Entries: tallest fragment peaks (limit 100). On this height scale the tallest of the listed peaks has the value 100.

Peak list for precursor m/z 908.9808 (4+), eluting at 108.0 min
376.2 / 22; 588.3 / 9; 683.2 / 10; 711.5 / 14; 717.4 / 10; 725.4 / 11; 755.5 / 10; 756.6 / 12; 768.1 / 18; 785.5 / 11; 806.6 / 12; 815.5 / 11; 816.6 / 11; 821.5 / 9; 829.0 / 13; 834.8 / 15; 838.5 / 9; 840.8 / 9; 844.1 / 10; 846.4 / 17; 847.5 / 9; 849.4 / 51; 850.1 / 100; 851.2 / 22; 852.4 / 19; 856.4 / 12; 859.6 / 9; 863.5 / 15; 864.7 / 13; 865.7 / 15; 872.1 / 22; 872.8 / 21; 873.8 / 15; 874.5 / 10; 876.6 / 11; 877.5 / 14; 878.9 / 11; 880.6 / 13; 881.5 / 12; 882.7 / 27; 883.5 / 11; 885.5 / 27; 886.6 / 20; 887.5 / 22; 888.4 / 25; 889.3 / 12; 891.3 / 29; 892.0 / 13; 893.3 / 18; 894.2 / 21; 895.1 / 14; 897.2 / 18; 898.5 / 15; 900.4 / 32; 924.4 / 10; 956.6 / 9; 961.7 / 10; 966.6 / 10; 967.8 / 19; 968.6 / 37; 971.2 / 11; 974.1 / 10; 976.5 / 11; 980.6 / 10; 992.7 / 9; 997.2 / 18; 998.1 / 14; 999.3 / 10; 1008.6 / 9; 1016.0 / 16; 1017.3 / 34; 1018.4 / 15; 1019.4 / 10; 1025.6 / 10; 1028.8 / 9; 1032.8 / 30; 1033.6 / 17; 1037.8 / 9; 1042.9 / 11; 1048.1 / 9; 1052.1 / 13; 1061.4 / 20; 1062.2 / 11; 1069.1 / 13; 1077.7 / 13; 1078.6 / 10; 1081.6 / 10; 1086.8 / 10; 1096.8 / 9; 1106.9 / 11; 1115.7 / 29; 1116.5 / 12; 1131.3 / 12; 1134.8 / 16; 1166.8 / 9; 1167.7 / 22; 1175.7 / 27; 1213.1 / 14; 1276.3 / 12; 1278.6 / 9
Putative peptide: (tmt)-K(tmt)SDLFQEDLYPPTAGPDPALTAEEWLGGR isolated at M+1
How sure: moderate
Lower-ranked matches: none
Fragment matches:
588.3	y5
717.4	y6
846.4	y7
756.6	y14++
768.1	b9++
849.4	b10++
997.2	b13++
1032.8	b14++
1061.4	b15++
900.4	y8-NH3
847.5	y7 13C

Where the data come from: The sample was obtained from Homo sapiens. The sample: material: formalin-fixed paraffin-embedded tumour tissue; clinical group: soft tissue sarcoma; mixed: 10 sarcoma patient samples plus pooled reference; fraction: high-pH fraction 05. The protease used was trypsin. Instrument: Orbitrap Fusion Lumos; fragmentation: CID. The fragment scans are low resolution (about ±0.5 m/z).